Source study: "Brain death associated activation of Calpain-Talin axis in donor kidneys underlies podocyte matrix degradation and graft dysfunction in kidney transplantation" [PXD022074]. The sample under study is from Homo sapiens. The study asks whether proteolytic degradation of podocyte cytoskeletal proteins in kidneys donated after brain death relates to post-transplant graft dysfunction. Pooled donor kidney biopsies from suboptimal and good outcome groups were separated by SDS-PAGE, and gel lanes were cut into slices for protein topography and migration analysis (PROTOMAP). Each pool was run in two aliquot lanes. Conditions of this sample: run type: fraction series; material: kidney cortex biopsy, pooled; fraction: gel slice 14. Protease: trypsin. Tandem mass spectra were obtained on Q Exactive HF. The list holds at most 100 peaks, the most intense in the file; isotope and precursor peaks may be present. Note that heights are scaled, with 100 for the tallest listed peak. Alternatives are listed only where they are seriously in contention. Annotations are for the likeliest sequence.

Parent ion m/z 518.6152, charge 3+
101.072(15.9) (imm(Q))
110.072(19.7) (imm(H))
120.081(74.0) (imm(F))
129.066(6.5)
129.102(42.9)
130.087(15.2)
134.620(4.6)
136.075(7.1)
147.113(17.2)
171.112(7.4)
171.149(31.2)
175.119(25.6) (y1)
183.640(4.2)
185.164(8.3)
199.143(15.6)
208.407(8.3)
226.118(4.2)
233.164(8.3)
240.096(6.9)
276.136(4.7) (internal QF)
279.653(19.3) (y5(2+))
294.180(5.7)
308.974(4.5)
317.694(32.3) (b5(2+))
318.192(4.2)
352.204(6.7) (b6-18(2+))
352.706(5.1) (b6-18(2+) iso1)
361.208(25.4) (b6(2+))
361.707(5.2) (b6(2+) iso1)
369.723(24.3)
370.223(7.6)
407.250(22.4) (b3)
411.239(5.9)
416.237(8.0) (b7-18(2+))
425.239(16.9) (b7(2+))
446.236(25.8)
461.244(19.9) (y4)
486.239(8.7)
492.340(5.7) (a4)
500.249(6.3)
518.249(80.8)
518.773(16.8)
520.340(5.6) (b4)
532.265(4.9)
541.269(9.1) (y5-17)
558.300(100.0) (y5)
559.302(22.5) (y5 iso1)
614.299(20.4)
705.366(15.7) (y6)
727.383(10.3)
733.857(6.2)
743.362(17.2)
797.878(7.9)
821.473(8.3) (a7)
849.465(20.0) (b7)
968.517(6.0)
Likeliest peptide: RIHLNSQFPGTQR
Chance of being right: 0.99
Molecular formula: C67H108N24O19
Theoretical neutral mass: 1552.8223 Da
Intensity explained: 52%
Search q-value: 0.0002
Source protein: Selenocysteine lyase (SCLY, Q96I15)
Taxon: Homo sapiens
Stretches of unproven order: R1-H3, G10-Q12